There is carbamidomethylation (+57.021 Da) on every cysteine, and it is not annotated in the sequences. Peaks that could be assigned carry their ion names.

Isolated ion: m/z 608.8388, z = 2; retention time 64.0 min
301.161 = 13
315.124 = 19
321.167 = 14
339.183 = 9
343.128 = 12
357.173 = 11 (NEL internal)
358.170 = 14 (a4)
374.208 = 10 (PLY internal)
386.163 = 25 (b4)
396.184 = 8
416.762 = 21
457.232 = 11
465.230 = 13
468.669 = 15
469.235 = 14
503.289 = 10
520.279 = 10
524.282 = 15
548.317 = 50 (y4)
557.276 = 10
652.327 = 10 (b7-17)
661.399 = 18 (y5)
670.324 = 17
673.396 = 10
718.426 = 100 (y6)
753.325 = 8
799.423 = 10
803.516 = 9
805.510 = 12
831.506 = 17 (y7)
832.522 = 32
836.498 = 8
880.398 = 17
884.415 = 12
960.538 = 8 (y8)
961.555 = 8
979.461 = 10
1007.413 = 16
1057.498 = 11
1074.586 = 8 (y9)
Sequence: AANELGLPLYR [0.99]
Precursor error: +1.5 ppm; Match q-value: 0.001; Organism: Flavobacterium johnsoniae; Measured neutral mass: 1215.663 Da

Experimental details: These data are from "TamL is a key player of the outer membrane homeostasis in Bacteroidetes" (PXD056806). Taxon: Flavobacterium johnsoniae. Enzymatic digestion was performed using trypsin. Instrument = timsTOF Pro.